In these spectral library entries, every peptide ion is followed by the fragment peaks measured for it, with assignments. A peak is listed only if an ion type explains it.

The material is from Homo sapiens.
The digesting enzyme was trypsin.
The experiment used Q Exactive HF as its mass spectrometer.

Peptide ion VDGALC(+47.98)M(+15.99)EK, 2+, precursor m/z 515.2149
(72.081;100) <immonium V>;
(84.081;15) <immonium K-NH3>;
(86.097;48) <immonium L/I>;
(129.102;36) <y1-H2O>;
(130.086;12) <y1-NH3>;
(147.113;23) <y1>;
(187.108;40) <a2>;
(215.102;38) <b2>;
(244.092;17) <int(DGA)>;
(258.144;17) <y2-H2O>;
(272.123;26) <b3>;
(276.155;41) <y2>;
(315.166;4) <a4>;
(325.151;5) <b4-H2O>;
(343.160;12) <b4>;
(357.176;14) <int(DGAL)>;
(423.190;40) <y3>;
(556.171;22) <y4-H2O>;
(574.183;56) <y4>;
(687.265;17) <y5>;
(815.325;5) <y7>
Chance of being right: 90%